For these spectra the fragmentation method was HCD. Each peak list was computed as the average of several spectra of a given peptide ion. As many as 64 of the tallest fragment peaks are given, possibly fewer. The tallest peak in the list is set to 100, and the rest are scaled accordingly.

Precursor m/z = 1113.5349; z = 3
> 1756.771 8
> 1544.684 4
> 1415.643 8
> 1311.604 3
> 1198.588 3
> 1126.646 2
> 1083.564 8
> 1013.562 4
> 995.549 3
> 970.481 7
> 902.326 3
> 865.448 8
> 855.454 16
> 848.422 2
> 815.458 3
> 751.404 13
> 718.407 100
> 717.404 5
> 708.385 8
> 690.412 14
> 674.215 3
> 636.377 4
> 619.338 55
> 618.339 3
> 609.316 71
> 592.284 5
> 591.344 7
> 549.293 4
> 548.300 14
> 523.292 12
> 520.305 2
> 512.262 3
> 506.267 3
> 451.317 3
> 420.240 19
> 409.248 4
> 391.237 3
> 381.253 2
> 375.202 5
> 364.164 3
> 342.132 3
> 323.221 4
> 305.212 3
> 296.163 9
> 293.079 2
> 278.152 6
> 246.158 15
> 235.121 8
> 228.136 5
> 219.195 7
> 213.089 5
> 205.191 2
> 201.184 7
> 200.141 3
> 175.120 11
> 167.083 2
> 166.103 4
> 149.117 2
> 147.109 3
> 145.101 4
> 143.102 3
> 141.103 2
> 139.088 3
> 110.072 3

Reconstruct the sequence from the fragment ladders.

Converting the precursor at m/z 1113.5349 (3+) to neutral mass gives 3337.583 Da.

y ladder from the C-terminus, baseline water + proton = 19.018:
y1 175.120: +156.102 = R
y2 246.158: +71.038 = A
y3 375.202: +129.044 = E
y4 512.262: +137.060 = H
y5 609.316: +97.054 = P
y6 708.385: +99.069 = V
y7 855.454: +147.069 = F
y8 970.481: +115.027 = D
y9 1083.564: +113.083 = L/I
y10 1198.588: +115.024 = D
y12 1415.643: +217.055 = possibly C + N (order not shown)
y13 1544.684: +129.041 = E
y15 1756.771: +212.087 = possibly D + P (order not shown)
MH+ exceeds the last y ion by 1581.82, corresponding to residues not identified by this step

Reading from the N-terminal end, the b series starts at a proton (1.007):
b1 420.240: +419.233 = D with the terminal +304.21
b2 548.300: +128.060 = Q
b3 619.338: +71.038 = A
b4 718.407: +99.069 = V
b5 815.458: +97.051 = P
b7 1013.562: +198.104 = possibly P + T (order not shown)
b8 1126.646: +113.084 = L/I

b 1126.646 plus y 1756.771 differs from the neutral mass plus two protons by 456.18 = residues not identified by this step

Putting the steps together: [iTRAQ8plex]-DQAVP{198.104}L{456.18}{212.087}E{217.055}DLDFVPHEAR. This is not a full sequence. I and L are not distinguished.

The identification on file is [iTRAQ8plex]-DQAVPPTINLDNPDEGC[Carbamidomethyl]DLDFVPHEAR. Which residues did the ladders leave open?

Gap 198.104 -> PT (198.100)
Gap 456.18 -> NLDN (456.197)
Gap 212.087 -> PD (212.080)
Gap 217.055 -> GC[Carbamidomethyl] (217.052)
Peptide mass: 3337.583 Da (calculated).

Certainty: 0.99
Interpreted peaks:
- immonium H, 110.072
- y1, 175.120
- IN-CO internal, 200.141
- PD internal, 213.089
- IN internal, 228.136
- PH internal, 235.121
- y2, 246.158
- PPT-H2O internal, 278.152
- PPT internal, 296.163
- intact tag, 305.212
- PDE internal, 342.132
- PHE internal, 364.164
- y3, 375.202
- PPTI internal, 409.248
- b1, 420.240
- y4, 512.262
- a2, 520.305
- PPTIN internal, 523.292
- b2, 548.300
- b2 M+1, 549.293
- a3, 591.344
- y5-NH3, 592.284
- y5, 609.316
- b3, 619.338
- PPTINL internal, 636.377
- PDEGC[Carbamidomethyl]D internal, 674.215
- a4, 690.412
- y6, 708.385
- b4, 718.407
- b5, 815.458
- y7, 855.454
- y8, 970.481
- b7-H2O, 995.549
- b7, 1013.562
- y9, 1083.564
- b8, 1126.646
- y10, 1198.588
- y12, 1415.643
- y13, 1544.684
- y15, 1756.771